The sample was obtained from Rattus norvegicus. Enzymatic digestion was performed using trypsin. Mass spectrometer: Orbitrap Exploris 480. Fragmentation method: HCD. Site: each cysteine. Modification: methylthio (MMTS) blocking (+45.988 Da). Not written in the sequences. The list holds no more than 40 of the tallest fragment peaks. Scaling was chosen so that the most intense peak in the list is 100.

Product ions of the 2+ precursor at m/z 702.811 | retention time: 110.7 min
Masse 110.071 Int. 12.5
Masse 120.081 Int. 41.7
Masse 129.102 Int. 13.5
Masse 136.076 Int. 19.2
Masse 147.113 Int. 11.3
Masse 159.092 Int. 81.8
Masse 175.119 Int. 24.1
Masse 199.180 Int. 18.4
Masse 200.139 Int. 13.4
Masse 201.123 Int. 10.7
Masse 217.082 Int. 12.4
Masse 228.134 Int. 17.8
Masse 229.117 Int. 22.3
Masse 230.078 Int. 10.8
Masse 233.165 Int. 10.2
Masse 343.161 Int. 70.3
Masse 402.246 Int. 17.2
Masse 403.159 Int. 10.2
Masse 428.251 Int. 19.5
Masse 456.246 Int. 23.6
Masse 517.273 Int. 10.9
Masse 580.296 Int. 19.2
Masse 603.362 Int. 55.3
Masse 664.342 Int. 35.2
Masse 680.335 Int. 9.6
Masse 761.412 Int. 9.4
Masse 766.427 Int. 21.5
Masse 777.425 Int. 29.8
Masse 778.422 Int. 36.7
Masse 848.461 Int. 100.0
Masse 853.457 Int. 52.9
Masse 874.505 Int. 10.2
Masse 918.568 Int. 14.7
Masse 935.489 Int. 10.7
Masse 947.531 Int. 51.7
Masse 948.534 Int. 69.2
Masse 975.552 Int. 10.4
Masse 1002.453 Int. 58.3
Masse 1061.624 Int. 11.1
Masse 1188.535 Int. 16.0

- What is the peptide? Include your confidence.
  1. TDWCSYPFALR (confidence 99%)

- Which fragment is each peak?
    175.119 y1
  603.362 y5
  766.427 y6
  853.457 y7
  1002.453 y8
  1188.535 y9
  217.082 b2
  403.159 b3
  120.081 imm(F)
  136.076 imm(Y)
  159.092 imm(W)
Probable second peptide in the scan: LDNLVAIFDINR, charge 2, m/z 701.89; its peaks: b2 229.117, b3 343.161, y3 402.246, b4 456.246, y4 517.273, y5 664.342, y6 777.425, y7 848.461, y8 947.531